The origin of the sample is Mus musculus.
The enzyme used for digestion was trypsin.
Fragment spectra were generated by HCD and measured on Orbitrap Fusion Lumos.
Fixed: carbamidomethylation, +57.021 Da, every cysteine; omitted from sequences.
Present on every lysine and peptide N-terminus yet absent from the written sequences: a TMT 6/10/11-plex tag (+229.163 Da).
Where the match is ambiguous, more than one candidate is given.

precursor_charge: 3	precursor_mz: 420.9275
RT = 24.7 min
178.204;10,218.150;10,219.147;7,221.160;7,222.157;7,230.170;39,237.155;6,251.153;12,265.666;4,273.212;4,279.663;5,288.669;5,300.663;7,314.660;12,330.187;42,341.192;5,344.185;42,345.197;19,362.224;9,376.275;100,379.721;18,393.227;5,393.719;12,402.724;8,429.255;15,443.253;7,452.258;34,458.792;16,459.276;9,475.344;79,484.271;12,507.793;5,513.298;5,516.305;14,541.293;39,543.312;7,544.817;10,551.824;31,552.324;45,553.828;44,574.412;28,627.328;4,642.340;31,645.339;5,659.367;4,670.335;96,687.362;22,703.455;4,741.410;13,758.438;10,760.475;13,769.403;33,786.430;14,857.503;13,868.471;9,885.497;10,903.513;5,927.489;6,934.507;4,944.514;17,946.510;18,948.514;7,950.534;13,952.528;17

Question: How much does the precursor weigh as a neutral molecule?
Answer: It is 1259.761 Da, since (m/z − 1.00728) × 3 gives that value.

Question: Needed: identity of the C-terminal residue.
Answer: Lysine, written K.

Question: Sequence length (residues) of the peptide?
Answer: Its length is 7 residues.

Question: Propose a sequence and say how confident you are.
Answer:
- DRGEVVK: 99%

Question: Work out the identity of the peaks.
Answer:
376.28	y(1)
670.34	b(4)-NH3
475.34	y(2)
344.19	b(4)++
230.17	whole tag
541.29	b(3)-NH3
769.40	b(5)-NH3
574.41	y(3)
687.36	b(4)
345.20	b(1)
458.79	y(6)++
786.43	b(5)
857.50	a(6)
760.48	y(5)
251.15	b(2)++
393.72	b(5)++
484.27	b(2)-NH3
758.44	a(5)
885.50	b(6)
868.47	b(6)-NH3
443.25	b(6)++
279.66	b(3)++
659.37	a(4)
703.46	y(4)